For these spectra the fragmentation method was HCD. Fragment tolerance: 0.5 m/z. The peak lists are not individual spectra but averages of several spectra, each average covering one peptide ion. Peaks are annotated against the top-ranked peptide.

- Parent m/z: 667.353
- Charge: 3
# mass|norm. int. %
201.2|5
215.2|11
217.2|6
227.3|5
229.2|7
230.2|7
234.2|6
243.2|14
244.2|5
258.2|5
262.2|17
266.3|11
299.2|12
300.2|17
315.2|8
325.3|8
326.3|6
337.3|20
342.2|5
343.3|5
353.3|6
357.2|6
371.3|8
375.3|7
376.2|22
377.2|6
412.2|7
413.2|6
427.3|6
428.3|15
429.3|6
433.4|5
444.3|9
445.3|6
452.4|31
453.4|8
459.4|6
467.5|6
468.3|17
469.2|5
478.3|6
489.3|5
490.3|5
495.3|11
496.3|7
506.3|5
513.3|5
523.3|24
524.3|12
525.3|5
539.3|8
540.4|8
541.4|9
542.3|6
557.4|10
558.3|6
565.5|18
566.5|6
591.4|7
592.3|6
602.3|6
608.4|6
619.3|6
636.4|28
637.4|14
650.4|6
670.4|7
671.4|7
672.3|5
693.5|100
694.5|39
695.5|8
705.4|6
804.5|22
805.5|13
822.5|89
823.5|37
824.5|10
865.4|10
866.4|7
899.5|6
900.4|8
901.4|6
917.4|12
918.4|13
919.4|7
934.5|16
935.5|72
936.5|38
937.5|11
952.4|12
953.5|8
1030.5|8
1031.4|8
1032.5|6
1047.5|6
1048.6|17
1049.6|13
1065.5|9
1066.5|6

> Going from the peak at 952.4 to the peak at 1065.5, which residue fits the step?
Taking the difference yields 113.1, in agreement with leucine or isoleucine (L/I), residue mass 113.1.

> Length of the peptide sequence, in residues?
18 amino acid residues.

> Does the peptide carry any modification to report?
Yes. On the peptide: a heavy SILAC label on L17.

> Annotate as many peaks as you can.
234.2 [a2+] | 262.2 [b2+] | 266.3 [y2+] | 337.3 [y3+] | 376.2 [b3+] | 377.2 [b3+ iso1] | 452.4 [y4+] | 453.4 [y4+ iso1] | 468.3 [y9++] | 495.3 [a4+] | 506.3 [b4-NH3+] | 523.3 [b4+] | 565.5 [y5+] | 566.5 [y5+ iso1] | 636.4 [y6+] | 637.4 [y6+ iso1] | 693.5 [y7+] | 694.5 [y7+ iso1] | 822.5 [y8+] | 823.5 [y8+ iso1] | 865.4 [b7+] | 866.4 [b7+ iso1] | 934.5 [b8-H2O+] | 935.5 [y9+] | 936.5 [y9+ iso1] | 952.4 [b8+] | 953.5 [b8+ iso1] | 1048.6 [y10+ or b9-NH3+] | 1065.5 [b9+] | 1066.5 [b9+ iso1]

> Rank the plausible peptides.
FNNFINDSLLEGAIDAL[Label:13C(6)]K, almost certain, 99%

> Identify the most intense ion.
m/z 693.5 is due to y7+, that is, the last 7 residues (GAIDALK), charge 1+.

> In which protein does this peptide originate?
6,7-dimethyl-8-ribityllumazine synthase (ribE, P61714), residues 22 to 39.